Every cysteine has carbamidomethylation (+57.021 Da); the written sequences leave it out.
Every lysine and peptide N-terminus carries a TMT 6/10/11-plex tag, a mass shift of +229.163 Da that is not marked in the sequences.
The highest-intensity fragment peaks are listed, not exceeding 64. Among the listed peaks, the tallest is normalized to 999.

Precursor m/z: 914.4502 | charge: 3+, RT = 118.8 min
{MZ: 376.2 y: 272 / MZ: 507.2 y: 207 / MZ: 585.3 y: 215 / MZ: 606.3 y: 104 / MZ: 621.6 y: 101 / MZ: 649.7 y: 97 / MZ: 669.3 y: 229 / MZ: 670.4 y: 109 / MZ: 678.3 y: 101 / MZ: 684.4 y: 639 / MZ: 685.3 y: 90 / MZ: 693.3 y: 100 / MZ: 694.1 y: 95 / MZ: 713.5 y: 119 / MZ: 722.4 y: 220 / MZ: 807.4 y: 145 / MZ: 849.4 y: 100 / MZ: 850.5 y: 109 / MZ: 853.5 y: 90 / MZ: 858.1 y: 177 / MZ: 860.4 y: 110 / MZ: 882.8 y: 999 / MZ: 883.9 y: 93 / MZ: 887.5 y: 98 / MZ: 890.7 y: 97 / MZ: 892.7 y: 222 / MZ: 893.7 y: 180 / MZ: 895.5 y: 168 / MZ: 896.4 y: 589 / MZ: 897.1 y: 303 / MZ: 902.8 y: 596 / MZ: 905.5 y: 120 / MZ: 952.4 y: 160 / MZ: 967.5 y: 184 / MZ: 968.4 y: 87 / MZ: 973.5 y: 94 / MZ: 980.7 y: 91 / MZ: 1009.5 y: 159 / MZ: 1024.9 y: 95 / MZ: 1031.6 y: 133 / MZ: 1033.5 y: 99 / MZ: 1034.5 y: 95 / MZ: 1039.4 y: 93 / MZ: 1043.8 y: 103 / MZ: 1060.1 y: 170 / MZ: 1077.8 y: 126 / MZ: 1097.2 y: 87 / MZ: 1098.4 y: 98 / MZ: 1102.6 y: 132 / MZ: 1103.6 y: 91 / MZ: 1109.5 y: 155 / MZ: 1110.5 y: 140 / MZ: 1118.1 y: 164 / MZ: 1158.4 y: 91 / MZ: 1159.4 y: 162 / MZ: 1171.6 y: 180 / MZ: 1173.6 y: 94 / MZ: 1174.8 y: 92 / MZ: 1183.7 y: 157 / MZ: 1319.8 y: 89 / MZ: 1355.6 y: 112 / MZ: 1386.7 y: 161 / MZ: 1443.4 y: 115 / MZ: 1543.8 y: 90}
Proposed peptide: IAELEEEQSQGSTTNSDWMK (firm, 99%)
Modified residues: only the fixed ones
Formula: C110[13C]8H187N27[15N]2O43S
Monoisotopic mass: 2740.3267 Da
Error: +0.7 ppm
Explained intensity: 33%
Protein: Microtubule-associated protein 1B (MAP1B, P46821)
Location: 328-347
Species: Homo sapiens
Peak assignments: 376.2 is y1 +K, 507.2 is y2 +M, 693.3 is y3 +W, 895.5 is y5 +SD, 1009.5 is y6 +N, 1110.5 is y7 +T, 606.3 is y8(2+) +T, 1355.6 is y10 +GS, 678.3 is y10(2+), 1171.6 is b8, 1386.7 is b10 +SQ, 722.4 is b11(2+) +G, 967.5 is b16(2+), 1024.9 is b17(2+) +D, 1118.1 is b18(2+) +W, 1183.7 is b19(2+) +M, 896.4 is b6-18, 713.5 is b11-18(2+), 807.4 is b13-18(2+), 858.1 is b14-18(2+)

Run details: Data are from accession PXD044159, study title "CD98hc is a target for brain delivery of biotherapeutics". The sample comes from Homo sapiens. Brain capillaries lysed in DDM buffer, sonicated, reduced/alkylated, TCA-precipitated, LysC/trypsin digested, TMT 10-plex labelled, pooled, high-pH reversed-phase fractionated into 8 fractions; LC-MS2/MS3 on Orbitrap Fusion. The protease used was trypsin. Instrument = Orbitrap Fusion; fragmentation = CID. Low-resolution MS/MS; allow 0.5 m/z on fragment masses.